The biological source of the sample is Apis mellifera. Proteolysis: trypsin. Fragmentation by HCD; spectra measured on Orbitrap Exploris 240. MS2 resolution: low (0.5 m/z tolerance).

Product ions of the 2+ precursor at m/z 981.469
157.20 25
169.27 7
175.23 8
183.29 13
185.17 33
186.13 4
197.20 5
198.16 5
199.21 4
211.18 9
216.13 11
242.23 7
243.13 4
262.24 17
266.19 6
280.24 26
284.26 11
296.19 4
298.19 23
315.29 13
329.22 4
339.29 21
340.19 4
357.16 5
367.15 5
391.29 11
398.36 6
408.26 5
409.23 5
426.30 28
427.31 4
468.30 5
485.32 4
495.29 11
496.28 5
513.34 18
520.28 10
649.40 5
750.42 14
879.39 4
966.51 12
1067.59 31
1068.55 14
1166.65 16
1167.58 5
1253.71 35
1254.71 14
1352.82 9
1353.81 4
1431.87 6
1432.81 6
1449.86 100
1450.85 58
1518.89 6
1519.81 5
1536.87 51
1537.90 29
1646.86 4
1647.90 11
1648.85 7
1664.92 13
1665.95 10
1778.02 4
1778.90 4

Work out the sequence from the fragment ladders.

Since the precursor at m/z 981.469 has charge 2+, its neutral mass is 1960.923 Da.

y series (read from the C-terminus; start 19.018, water plus a proton):
y1 175.23: +156.21 = R
y2 262.24: +87.01 = S
y3 391.29: +129.05 = E
y4 520.28: +128.99 = E
y5 649.40: +129.12 = E
y6 750.42: +101.02 = T
y7 879.39: +128.97 = E
y8 966.51: +87.12 = S
y9 1067.59: +101.08 = T
y10 1166.65: +99.06 = V
y11 1253.71: +87.06 = S
y12 1352.82: +99.11 = V
y13 1449.86: +97.04 = P
y14 1536.87: +87.01 = S
y15 1664.92: +128.05 = K/Q
y16 1778.02: +113.10 = L/I
How far from the last y ion to MH+? 183.91 = a gap that fits A + L/I, or P + S (order open)

The b ions, taken from the N-terminus, build up from a proton (1.007):
b2 185.17: +184.16 = a gap that fits A + L/I, or P + S (order open)
b3 298.19: +113.02 = L/I
b4 426.30: +128.11 = K/Q
b5 513.34: +87.04 = S

Sequence with mass gaps: (184.16 Da)L(K/Q)SPVSVTSETEEESR. Leu and Ile weigh the same, so both are written L.

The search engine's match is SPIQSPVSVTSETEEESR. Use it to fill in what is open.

184.16 = SP (calculated 184.085)
Peptide mass: 1960.923 Da (calculated).

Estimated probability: 99%
Matched peaks:
ion	m/z
y1 +R	175.23
y2 +S	262.24
y3 +E	391.29
y4 +E	520.28
y5 +E	649.40
y6 +T	750.42
y7 +E	879.39
y8 +S	966.51
y9 +T	1067.59
y10 +V	1166.65
y11 +S	1253.71
y12 +V	1352.82
y13 +P	1449.86
y14 +S	1536.87
y15 +Q	1664.92
y16 +I	1778.02
b2 +SP	185.17
b3 +I	298.19
b4 +Q	426.30
b5 +S	513.34
y13-H2O	1431.87
y14-H2O	1518.89
y15-H2O	1646.86
y15-NH3	1647.90
b3-H2O	280.24
b4-H2O	408.26
b5-H2O	495.29
a4	398.36
a5	485.32
a2 or y1-H2O	157.20
b4 M+1	427.31
y9 M+1	1068.55
y10 M+1	1167.58
y11 M+1	1254.71
y12 M+1	1353.81
y13 M+1	1450.85
y14 M+1	1537.90
y15-NH3 M+1	1648.85
y15 M+1	1665.95
y16 M+1	1778.90